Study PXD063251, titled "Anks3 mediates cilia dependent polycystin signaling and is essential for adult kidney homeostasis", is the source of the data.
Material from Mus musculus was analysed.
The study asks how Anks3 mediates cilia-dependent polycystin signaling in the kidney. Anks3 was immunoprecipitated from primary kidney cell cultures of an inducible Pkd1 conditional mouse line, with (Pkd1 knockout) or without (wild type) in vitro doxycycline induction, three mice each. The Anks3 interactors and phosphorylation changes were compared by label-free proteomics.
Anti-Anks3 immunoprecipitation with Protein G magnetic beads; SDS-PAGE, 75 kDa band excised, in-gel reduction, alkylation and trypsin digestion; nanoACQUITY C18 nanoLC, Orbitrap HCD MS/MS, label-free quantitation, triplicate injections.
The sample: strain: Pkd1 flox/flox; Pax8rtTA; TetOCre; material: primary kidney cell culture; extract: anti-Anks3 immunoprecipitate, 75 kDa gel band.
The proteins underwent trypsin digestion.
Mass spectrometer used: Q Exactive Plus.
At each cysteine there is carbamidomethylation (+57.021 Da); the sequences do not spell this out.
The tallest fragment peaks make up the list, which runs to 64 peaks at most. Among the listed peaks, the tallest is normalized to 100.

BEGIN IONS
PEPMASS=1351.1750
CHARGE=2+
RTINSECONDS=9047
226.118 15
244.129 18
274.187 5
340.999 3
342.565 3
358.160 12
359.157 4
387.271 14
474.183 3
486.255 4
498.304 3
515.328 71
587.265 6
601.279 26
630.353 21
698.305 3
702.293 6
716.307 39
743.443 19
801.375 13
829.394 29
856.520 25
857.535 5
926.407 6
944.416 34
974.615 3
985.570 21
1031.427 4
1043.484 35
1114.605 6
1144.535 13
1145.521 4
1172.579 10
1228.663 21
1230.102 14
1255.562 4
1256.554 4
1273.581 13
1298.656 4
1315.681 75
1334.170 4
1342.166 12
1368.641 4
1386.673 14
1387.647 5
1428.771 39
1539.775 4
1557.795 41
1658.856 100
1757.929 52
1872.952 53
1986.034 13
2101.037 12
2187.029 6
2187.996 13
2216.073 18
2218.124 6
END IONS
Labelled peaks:
ion	m/z
DK internal	244.13
y2	274.19
b3	358.16
DKD internal	359.16
y3	387.27
DKDD internal	474.18
b4	486.26
y4-NH3	498.30
y4	515.33
b5	601.28
y5	630.35
b6-H2O	698.31
b6	716.31
y6	743.44
b7	829.39
y7	856.52
b8-H2O	926.41
b8	944.42
y8	985.57
b9	1043.48
y9	1114.61
b10	1144.54
y20²⁺	1172.58
y10	1228.66
y21²⁺	1230.10
b11-H2O	1255.56
b11-NH3	1256.55
b11	1273.58
y11-NH3	1298.66
y11	1315.68
parent-H2O²⁺	1342.17
b12-H2O	1368.64
b12	1386.67
y12	1428.77
y13-H2O	1539.78
y13	1557.80
y14	1658.86
y15	1757.93
y16	1872.95
y17	1986.03
y18	2101.04
b19	2187.03
y19	2216.07
Peptide call: LEDKDDLDVTELSNEELLDQLVR (prob. 99%)
PTMs: none
Mass error: +0.5 ppm
Bonds covered: 20 of 22
Source protein: Lamina-associated polypeptide 2, isoforms alpha/zeta (Tmpo, Q61033)
Residues: 103-125
Organism: Mus musculus
Measured neutral mass: 2700.335 Da
Residues whose order the peaks leave open: L1-E2, V22-R23